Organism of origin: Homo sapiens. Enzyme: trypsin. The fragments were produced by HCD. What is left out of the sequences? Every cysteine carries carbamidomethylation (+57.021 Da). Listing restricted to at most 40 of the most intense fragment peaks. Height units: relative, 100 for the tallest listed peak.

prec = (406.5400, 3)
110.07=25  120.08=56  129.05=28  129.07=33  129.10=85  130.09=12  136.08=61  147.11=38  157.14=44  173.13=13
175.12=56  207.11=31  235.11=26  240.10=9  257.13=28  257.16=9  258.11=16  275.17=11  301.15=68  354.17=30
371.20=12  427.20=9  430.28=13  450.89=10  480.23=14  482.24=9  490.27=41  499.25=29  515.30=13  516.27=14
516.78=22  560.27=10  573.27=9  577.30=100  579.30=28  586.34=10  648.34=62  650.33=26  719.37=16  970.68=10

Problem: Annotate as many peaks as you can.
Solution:
- y1, 147.11
- y2, 275.17
- y4, 490.27
- y5, 577.30
- y6, 648.34
- y7, 719.37
- b2, 129.07
- b3, 257.13
- b5, 499.25
- y1-H2O, 129.10
- y1-NH3, 130.09
- y2-H2O, 257.16
- y5-NH3, 560.27
- b3-NH3, 240.10
- b5-NH3, 482.24
- internal-QEL, 371.20

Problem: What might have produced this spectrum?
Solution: GAQELAASSQQK
Confidence: 90%

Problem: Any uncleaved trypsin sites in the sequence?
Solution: None present.

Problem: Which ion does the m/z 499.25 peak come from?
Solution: m/z 499.25 is labelled b5, which refers to the first 5 residues (GAQEL), charge 1+.

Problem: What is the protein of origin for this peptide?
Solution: Calcium-binding and coiled-coil domain-containing protein 1 (CALCOCO1, Q9P1Z2), residues 347 to 358.